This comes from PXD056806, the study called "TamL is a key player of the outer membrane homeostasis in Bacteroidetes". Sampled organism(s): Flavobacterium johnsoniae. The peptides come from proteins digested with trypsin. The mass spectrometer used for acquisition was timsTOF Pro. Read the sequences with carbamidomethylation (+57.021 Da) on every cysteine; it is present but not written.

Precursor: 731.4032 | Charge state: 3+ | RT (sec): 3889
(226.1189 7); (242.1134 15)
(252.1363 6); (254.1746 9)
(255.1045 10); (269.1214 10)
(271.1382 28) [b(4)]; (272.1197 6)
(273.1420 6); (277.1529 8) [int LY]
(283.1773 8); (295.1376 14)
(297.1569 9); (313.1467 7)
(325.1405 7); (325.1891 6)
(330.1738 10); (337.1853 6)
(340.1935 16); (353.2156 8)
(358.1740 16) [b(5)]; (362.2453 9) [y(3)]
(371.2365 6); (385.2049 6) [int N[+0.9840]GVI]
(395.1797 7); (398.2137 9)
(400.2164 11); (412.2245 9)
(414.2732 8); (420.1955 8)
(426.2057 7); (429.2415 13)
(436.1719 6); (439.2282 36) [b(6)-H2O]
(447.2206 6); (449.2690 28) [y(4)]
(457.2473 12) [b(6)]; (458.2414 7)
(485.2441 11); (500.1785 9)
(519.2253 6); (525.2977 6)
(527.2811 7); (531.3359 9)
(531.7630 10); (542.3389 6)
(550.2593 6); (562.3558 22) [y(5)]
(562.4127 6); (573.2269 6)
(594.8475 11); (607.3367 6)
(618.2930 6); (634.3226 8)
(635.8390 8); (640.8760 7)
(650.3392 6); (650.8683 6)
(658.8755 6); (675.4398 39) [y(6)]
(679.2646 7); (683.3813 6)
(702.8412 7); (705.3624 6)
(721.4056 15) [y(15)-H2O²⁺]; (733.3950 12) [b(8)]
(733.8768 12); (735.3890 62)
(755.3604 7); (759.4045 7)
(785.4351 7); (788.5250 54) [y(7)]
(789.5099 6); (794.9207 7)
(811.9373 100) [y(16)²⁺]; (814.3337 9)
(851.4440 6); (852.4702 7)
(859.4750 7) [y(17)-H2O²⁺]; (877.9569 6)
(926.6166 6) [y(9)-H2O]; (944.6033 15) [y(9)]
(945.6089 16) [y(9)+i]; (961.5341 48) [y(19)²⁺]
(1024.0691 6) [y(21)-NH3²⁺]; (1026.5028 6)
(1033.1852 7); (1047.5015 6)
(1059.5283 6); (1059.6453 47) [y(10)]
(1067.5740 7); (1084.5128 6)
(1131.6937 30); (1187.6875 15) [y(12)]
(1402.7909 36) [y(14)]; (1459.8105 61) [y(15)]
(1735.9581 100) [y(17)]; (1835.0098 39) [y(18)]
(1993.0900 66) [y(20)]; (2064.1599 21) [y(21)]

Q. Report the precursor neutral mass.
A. 2191.188 Da [(m/z − 1.00728) × 3].

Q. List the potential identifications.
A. GAAASVLYGSQGAN[+0.9840]GVILLSSKK [0.95]

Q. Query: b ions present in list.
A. b4, b5, b6 and b8.

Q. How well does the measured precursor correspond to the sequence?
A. The error is +1.3 ppm relative to the theoretical m/z of 731.4022.